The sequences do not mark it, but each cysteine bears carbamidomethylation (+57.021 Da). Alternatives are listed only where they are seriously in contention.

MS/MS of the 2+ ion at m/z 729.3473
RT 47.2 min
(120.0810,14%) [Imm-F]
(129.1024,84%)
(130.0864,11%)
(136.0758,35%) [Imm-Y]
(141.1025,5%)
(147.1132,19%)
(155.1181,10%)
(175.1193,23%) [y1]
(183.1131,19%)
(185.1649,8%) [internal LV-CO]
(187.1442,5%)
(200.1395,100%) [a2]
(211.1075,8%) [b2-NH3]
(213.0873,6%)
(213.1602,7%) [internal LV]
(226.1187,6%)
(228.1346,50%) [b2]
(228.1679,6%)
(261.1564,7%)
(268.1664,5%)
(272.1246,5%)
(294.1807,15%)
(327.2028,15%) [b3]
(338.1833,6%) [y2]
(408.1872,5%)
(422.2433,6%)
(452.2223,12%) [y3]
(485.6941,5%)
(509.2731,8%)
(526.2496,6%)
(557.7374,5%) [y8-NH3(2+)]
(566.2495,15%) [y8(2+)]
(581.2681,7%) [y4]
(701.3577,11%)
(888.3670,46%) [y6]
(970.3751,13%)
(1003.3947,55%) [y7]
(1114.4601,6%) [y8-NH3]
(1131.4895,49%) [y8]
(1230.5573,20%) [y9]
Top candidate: NLVKDCFENYR
Match probability: 99%
Molecular formula: C63H96N18O20S
Theoretical neutral mass: 1456.6769 Da
Error: +2.2 ppm
Intensity explained: 65%
Cleavages seen: 8 of 10
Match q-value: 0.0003
Organism: Treponema denticola
Neutral mass: 1456.680 Da
Order taken from the database: N1-L2, C6-F7

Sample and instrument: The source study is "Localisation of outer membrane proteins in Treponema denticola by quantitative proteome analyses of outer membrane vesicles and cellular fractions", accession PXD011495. Sampled organism(s): Treponema denticola ATCC 35405. Recorded for this sample: strain: ATCC 35405. The proteins were cleaved with trypsin. Recorded with HCD fragmentation (instrument: Q Exactive).